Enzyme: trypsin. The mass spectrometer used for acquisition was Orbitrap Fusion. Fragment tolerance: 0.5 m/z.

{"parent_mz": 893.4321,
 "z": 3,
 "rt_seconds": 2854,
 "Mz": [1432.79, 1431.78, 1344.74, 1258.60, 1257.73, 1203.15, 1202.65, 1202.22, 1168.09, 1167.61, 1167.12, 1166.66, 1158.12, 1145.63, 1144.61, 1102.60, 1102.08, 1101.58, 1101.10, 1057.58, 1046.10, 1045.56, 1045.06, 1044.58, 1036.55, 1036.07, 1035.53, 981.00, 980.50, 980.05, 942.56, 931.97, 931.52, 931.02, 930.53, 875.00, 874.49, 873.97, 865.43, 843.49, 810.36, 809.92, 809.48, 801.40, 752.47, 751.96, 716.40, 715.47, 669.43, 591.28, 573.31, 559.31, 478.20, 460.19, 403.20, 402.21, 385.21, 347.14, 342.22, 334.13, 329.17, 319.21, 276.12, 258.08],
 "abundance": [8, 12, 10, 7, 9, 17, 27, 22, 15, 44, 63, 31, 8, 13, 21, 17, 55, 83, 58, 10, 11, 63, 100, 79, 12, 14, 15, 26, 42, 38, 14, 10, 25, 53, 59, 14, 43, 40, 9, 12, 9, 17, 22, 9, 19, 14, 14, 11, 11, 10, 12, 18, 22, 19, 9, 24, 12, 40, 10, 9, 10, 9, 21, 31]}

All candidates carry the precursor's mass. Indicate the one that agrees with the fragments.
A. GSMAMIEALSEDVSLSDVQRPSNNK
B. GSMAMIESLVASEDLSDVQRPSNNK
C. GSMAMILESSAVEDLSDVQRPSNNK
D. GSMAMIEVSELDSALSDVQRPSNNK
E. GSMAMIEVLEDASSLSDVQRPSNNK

Best fit: E

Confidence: high, 99%
Peak identities: y5 (559.31), y6 (715.47), y7 (843.49), y8 (942.56), y9 (1057.58), y10 (1144.61), y11 (1257.73), y12 (1344.74), y13 (1431.78), y13^2 (716.40), y14^2 (751.96), y15^2 (809.48), y16^2 (873.97), y17^2 (930.53), y18^2 (980.05), y19^2 (1044.58), y20^2 (1101.10), y21^2 (1166.66), y22^2 (1202.22), b3 (276.12), b4 (347.14), b5 (478.20), b6 (591.28), y19-18^2 (1035.53), b3-18 (258.08), b4-18 (329.17), b5-18 (460.19), b8-18 (801.40), a4 (319.21), y10+i (1145.63), y11+i (1258.60), y13+i (1432.79)